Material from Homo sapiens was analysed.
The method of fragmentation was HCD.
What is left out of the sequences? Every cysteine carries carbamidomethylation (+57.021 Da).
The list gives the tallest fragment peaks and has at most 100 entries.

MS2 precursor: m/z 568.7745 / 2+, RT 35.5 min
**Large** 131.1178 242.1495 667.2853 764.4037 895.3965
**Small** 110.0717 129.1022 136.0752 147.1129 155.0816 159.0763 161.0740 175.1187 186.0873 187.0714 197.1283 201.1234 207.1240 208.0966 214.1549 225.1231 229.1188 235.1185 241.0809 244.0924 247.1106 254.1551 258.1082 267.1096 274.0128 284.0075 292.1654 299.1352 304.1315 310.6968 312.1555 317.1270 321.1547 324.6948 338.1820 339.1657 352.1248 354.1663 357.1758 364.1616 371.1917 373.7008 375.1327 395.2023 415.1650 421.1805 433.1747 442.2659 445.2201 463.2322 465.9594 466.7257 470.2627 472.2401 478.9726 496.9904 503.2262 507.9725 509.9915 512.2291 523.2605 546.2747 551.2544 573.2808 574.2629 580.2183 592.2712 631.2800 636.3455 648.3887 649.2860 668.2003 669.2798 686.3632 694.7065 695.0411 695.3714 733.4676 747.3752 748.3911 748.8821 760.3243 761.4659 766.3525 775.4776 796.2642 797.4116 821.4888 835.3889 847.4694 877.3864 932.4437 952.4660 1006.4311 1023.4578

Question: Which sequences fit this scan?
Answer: LQEVPHEGPM
Confidence in the match: almost certain, 99%

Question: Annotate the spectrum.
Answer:
m/z 110.07: imm H
m/z 155.08: GP internal
m/z 159.08: EG-28 internal
m/z 187.07: EG internal
m/z 197.13: VP internal
m/z 201.12: EV-28 internal
m/z 207.12: PH-28 internal
m/z 214.15: a2
m/z 225.12: b2-17
m/z 229.12: EV internal
m/z 235.12: PH internal
m/z 242.15: b2
m/z 247.11: y2
m/z 258.11: QE internal
m/z 267.11: HE internal
m/z 304.13: y3
m/z 339.17: QEV-18 internal
m/z 354.17: b3-17
m/z 357.18: QEV internal
m/z 364.16: PHE internal
m/z 371.19: b3
m/z 415.17: y4-18
m/z 421.18: PHEG internal
m/z 433.17: y4
m/z 442.27: a4
m/z 463.23: EVPH internal
m/z 470.26: b4
m/z 503.23: y9-18^2
m/z 512.23: y9^2
m/z 667.29: y6
m/z 686.36: b6-18
m/z 766.35: y7
m/z 877.39: y8-18
m/z 895.40: y8
m/z 1006.43: y9-17
m/z 1023.46: y9

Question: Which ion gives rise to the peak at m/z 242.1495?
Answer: Peak at m/z 242.1495, assigned b2: the first 2 residues (LQ), charge 1+.